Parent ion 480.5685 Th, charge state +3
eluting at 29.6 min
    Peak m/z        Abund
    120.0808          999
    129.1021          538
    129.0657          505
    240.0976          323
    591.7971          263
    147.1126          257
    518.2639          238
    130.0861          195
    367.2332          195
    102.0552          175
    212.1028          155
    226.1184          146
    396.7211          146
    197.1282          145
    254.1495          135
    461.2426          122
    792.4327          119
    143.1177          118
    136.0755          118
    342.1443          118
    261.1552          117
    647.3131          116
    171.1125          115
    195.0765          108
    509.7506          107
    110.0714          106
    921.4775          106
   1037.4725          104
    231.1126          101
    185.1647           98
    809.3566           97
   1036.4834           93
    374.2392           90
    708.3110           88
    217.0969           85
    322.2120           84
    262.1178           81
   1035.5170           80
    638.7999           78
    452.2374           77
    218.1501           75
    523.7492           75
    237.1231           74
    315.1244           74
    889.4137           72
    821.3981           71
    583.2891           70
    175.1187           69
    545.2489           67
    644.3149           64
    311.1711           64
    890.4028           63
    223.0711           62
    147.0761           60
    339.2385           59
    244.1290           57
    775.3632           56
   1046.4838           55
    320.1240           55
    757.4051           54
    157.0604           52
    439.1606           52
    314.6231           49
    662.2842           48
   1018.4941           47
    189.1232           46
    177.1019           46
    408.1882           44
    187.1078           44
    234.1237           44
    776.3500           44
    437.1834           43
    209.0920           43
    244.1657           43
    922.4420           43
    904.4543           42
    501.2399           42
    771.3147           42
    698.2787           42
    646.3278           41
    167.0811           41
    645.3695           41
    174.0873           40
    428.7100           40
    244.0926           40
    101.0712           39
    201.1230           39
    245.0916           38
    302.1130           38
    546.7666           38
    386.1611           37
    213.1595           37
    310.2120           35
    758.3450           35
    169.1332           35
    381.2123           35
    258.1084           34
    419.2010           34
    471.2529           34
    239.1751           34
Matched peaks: 147.1126 (y1 +K) | 261.1552 (y2 +N) | 374.2392 (y3 +L) | 645.3695 (y5 +RD) | 792.4327 (y6 +F) | 396.7211 (y6++) | 921.4775 (y7 +E) | 461.2426 (y7++) | 1035.5170 (y8 +N) | 518.2639 (y8++) | 591.7971 (y9++ +F) | 258.1084 (b2 +EQ) | 129.1021 (y1-H2O) | 130.0861 (y1-NH3) | 244.1290 (y2-NH3) | 471.2529 (y4-H2O) | 904.4543 (y7-NH3) | 452.2374 (y7-H2O++) | 1018.4941 (y8-NH3) | 509.7506 (y8-NH3++) | 583.2891 (y9-NH3++) | 647.3131 (y10-NH3++) | 240.0976 (b2-H2O) | 102.0552 (a1) | 419.2010 (int FRD) | 101.0712 (Imm-Q) | 120.0808 (Imm-F)
Possible identities:
- EQFNEFRDLNK (99%)
Modified residues: none
Chemical formula: C63H94N18O21
Monoisotopic mass: 1438.6841 Da
Cleavages seen: 8 of 10
Source protein: Reticulocalbin-1 (RCN1, Q15293)
Organism: Homo sapiens
Measured neutral mass: 1438.684 Da
Order not shown by the fragments: E1-Q2, R7-D8

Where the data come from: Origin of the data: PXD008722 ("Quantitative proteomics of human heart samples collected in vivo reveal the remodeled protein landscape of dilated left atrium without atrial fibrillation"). The sample is from Homo sapiens. The sample: material: right atrium biopsy; clinical group: mitral valve regurgitation; fraction: 11. Proteolysis: trypsin. Acquisition: HCD on Q Exactive.